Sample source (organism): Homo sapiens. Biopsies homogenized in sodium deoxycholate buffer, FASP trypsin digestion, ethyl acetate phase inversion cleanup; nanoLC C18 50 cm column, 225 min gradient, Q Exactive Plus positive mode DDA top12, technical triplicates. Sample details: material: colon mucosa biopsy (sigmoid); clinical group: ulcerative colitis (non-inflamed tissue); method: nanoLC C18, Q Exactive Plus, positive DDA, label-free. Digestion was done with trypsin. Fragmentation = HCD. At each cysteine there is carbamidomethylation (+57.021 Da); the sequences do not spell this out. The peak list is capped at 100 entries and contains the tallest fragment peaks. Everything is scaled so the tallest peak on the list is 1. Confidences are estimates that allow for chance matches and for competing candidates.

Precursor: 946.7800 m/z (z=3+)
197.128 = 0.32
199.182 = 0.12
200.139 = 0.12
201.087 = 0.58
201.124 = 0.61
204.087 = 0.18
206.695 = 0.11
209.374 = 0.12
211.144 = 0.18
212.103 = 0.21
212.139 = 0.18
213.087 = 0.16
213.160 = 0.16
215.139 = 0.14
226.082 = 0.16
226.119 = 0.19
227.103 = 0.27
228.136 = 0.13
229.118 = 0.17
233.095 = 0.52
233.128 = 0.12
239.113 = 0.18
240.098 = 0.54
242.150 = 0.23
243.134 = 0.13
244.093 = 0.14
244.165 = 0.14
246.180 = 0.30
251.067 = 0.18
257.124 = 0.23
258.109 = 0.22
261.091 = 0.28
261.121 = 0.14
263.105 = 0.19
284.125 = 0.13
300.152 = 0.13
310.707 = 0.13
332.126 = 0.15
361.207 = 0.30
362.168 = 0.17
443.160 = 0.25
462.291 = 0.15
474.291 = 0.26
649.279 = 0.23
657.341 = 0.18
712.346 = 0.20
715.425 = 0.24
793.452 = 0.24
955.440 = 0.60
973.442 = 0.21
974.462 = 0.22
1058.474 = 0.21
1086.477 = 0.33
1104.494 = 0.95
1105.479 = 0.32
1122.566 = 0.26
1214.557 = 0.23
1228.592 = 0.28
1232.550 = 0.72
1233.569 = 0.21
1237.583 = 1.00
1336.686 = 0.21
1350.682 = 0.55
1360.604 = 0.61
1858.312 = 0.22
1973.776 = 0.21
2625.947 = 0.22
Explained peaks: 246.180 (y2 +VK), 361.207 (y3 +D), 474.291 (y4 +L), 715.425 (y6 +QL), 1122.566 (y9 +DYE), 1237.583 (y10 +N[Deamidated]), 1350.682 (y11 +L), 261.091 (b2 +EM), 332.126 (b3 +A), 973.442 (b8), 1104.494 (b9 +M), 1232.550 (b10 +Q), 1360.604 (b11 +Q), 443.160 (b4-H2O), 712.346 (b6-H2O), 955.440 (b8-H2O), 1086.477 (b9-H2O), 233.095 (a2), 201.087 (internal-AE), 201.124 (internal-LN[Deamidated]-CO), 215.139 (internal-EI-CO), 229.118 (internal-LN[Deamidated]), 240.098 (internal-EQ-H2O), 242.150 (internal-QL), 243.134 (internal-EI), 244.093 (internal-DQ), 257.124 (internal-QQ), 258.109 (internal-EQ)
ID: EMAEIRDQMQQQLN[Deamidated]DYEQLLDVK
Reliability: firm, 99%
Formula: C119H192N32O44S2
Explained intensity: 60%
From protein: Lamin-B1 (LMNB1, P20700)
Protein positions: 345-367
Order not fixed by the main ion series: E1-M2, E4-Q8, D15-E17, Q18-L19, V22-K23